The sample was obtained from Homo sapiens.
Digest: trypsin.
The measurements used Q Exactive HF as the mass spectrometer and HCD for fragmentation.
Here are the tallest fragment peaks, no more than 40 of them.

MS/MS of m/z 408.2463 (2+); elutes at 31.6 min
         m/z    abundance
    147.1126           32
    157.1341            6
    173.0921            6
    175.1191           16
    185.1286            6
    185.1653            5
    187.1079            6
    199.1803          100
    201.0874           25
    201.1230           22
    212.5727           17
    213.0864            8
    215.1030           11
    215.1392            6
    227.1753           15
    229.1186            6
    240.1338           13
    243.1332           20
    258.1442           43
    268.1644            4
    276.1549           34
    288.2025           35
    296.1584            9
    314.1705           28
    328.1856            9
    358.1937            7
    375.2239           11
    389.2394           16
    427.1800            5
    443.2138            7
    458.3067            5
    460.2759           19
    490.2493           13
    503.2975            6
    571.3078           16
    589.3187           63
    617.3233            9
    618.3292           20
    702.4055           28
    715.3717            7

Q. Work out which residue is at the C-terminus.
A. K = lysine.

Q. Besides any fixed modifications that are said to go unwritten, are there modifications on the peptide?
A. None to report.

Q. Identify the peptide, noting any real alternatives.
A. LIEALEK, fairly confident, 85%; ILVDVEK, doubtful, 10%; LLEALEK, doubtful, 5%

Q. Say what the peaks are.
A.
199.18	a2
589.32	y5
258.14	y2-H2O
276.15	y2
147.11	y1
314.17	internal-IEA
702.41	y6
201.09	internal-EA
243.13	internal-IE
460.28	y4
389.24	y3
571.31	y5-H2O
227.18	b2
296.16	internal-IEA-H2O
443.21	internal-EALE
157.13	internal-AL-CO
215.14	internal-IE-CO
173.09	internal-EA-CO
185.13	internal-AL

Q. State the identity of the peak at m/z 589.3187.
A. m/z 589.3187 is assigned as y5, that is, the last 5 residues (EALEK), charge 1+.

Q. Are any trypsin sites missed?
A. None.

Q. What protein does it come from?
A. Kinesin-like protein KIF23 (KIF23, Q02241), residues 497 to 503; it is shared, with other genes numbering 1.